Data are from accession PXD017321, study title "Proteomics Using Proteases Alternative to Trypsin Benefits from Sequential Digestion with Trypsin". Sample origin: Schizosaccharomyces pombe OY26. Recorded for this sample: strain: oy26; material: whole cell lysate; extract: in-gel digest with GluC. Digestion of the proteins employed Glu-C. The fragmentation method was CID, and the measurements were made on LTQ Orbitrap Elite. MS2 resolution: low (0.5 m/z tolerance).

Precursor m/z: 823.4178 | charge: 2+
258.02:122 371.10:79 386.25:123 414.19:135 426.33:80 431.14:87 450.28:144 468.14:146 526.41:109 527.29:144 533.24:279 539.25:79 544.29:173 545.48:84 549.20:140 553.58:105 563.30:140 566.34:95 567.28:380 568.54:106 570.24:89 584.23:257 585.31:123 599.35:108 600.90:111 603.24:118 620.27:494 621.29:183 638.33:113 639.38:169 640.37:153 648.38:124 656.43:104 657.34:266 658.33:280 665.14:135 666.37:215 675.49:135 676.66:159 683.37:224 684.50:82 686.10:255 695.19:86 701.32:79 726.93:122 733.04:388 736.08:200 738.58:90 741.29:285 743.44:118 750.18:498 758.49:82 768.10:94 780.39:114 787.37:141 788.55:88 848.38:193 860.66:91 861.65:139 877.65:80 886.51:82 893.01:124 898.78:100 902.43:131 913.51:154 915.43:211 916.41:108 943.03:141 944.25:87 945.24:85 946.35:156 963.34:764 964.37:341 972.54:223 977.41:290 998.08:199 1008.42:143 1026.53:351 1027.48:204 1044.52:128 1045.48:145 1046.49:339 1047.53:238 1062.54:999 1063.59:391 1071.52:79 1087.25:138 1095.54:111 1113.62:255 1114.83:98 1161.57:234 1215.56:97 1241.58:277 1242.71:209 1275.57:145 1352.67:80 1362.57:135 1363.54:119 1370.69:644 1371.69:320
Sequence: GILSNVVDDLSKEQE
Confidence in the match: confident, 99%
Mods: none; Theoretical neutral mass: 1644.8206 Da; Precursor error: +0.2 ppm; Matched intensity: 52%; Cleavages seen: 13 of 14; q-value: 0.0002; Protein: Zinc finger chaperone zpr1 (zpr1, O13724); Species: Schizosaccharomyces pombe; Order taken from the database: G1-I2
Labelled peaks:
mz,ion
371.10,b4
468.14,b5-NH3
533.24,y4
566.34,b6-H2O
567.28,b6-NH3
584.23,b6
585.31,b6 iso1
603.24,y5-NH3
620.27,y5
621.29,y5 iso1
638.33,y11²⁺
666.37,b7-NH3
683.37,b7
684.50,b7 iso1
738.58,y13²⁺
750.18,b14²⁺
780.39,b8-H2O
848.38,y7
913.51,b9
946.35,y8-NH3
963.34,y8
964.37,y8 iso1
1026.53,b10
1027.48,b10 iso1
1045.48,y9-NH3
1062.54,y9
1063.59,y9 iso1
1095.54,b11-H2O
1113.62,b11
1161.57,y10
1241.58,b12
1242.71,b12 iso1
1275.57,y11
1352.67,b13-H2O
1362.57,y12
1363.54,y12 iso1
1370.69,b13
1371.69,b13 iso1